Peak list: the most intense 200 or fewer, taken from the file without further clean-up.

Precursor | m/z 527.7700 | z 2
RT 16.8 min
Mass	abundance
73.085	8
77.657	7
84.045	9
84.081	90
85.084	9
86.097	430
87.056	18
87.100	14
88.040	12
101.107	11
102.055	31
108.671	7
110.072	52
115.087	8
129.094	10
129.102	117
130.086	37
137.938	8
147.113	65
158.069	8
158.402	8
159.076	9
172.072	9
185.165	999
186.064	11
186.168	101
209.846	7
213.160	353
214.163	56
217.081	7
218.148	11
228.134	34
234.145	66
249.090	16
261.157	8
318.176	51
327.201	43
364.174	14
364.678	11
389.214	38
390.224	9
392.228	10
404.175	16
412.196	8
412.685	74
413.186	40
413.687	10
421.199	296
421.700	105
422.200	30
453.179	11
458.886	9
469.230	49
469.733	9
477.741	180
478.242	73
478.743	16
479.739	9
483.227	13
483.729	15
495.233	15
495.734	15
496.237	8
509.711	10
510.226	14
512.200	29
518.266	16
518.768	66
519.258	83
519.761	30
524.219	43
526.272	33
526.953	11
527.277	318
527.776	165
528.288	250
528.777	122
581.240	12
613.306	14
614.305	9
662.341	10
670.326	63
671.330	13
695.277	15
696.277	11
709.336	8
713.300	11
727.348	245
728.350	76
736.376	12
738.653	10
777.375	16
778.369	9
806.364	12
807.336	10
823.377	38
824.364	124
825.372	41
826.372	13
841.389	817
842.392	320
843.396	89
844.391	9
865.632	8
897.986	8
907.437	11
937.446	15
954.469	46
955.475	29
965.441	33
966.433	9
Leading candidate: VINGGSHAGNK via the M+1 peak
How sure: probable, 90%
Mods: none
Molecular formula: C43H72N16O15
Intensity explained: 84%
Cleavages seen: 9 of 10
Precursor neutral mass: 1053.525 Da (M+1 peak)
Residues whose order the peaks leave open: S6-H7
Fragment ions:
m/z 147.11: y1
m/z 261.16: y2
m/z 318.18: y3
m/z 389.21: y4
m/z 613.31: y6
m/z 670.33: y7
m/z 727.35: y8
m/z 364.17: y8^2
m/z 841.39: y9
m/z 421.20: y9^2
m/z 954.47: y10
m/z 477.74: y10^2
m/z 213.16: b2
m/z 327.20: b3
m/z 736.38: b8
m/z 907.44: b10
m/z 129.10: y1-18
m/z 130.09: y1-17
m/z 709.34: y8-18
m/z 823.38: y9-18
m/z 824.36: y9-17
m/z 412.20: y9-18^2
m/z 412.69: y9-17^2
m/z 937.45: y10-17
m/z 469.23: y10-17^2
m/z 185.17: a2
m/z 518.27: precursor-18^2
m/z 527.28: precursor^2
m/z 172.07: int NG
m/z 228.13: int IN
m/z 84.08: imm(K-17)
m/z 86.10: imm(L/I)
m/z 87.06: imm(N)
m/z 101.11: imm(K)
m/z 110.07: imm(H)
m/z 85.08: imm(K-17) iso1
m/z 87.10: imm(L/I) iso1
m/z 186.17: a2 iso1
m/z 214.16: b2 iso1
m/z 364.68: y8^2 iso1
m/z 413.19: y9-17^2 iso1
m/z 413.69: y9-17^2 iso2
m/z 421.70: y9^2 iso1
m/z 422.20: y9^2 iso2
m/z 469.73: y10-17^2 iso1
m/z 478.24: y10^2 iso1
m/z 478.74: y10^2 iso2
m/z 518.77: precursor-18^2 iso1
m/z 527.78: precursor^2 iso1
m/z 614.31: y6 iso1
m/z 671.33: y7 iso1
m/z 728.35: y8 iso1
m/z 825.37: y9-17 iso1
m/z 826.37: y9-17 iso2
m/z 842.39: y9 iso1
m/z 843.40: y9 iso2
m/z 955.48: y10 iso1

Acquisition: Organism(s): Homo sapiens. The sample: material: glioblastoma cell line cells. Spectra were acquired by HCD fragmentation.